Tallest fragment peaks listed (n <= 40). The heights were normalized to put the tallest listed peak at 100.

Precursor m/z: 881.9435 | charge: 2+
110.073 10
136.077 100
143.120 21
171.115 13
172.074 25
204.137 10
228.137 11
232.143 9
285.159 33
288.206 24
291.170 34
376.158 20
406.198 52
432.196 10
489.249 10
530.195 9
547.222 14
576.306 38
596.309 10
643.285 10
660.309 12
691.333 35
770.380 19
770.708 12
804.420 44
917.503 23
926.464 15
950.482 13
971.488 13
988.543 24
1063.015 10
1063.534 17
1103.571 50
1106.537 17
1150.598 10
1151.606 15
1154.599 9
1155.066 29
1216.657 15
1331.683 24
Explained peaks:
m/z 204.14: y2 +GK
m/z 291.17: y3 +S
m/z 406.20: y4 +N(deam)
m/z 576.31: y6 +GL
m/z 691.33: y7 +D
m/z 804.42: y8 +I
m/z 917.50: y9 +I
m/z 988.54: y10 +A
m/z 1103.57: y11 +D
m/z 1216.66: y12 +I
m/z 1331.68: y13 +D
m/z 172.07: b2 +GN
m/z 285.16: b3 +L
m/z 432.20: b4 +M(ox)
m/z 547.22: b5 +D
m/z 660.31: b6 +I
m/z 530.20: b5-NH3
m/z 596.31: b6-CH4SO
m/z 643.29: b6-NH3
m/z 143.12: internal GL-CO
m/z 171.12: internal GL
m/z 228.14: internal NL
m/z 376.16: internal LM(ox)D
Peptide: GNLM(ox)DIDAIIDGLN(deam)SGK
Conf.: confident
PTMs: oxidation on M4 and deamidation on N14; Chemical formula: C73H123N19O29S; Theoretical neutral mass: 1761.8455 Da; Share of listed intensity explained: 62%; Bond coverage: 13 of 16; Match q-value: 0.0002; Measured neutral mass: 1761.872 Da; Order taken from the database: G1-N2, G12-L13, G16-K17

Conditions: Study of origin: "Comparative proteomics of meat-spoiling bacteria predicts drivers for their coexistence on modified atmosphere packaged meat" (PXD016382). Sample conditions: material: bacterial cells; medium: meat simulation medium; time: exponential growth phase. Digestion of the proteins employed trypsin. MS instrument: Q Exactive HF-X | fragmentation: HCD.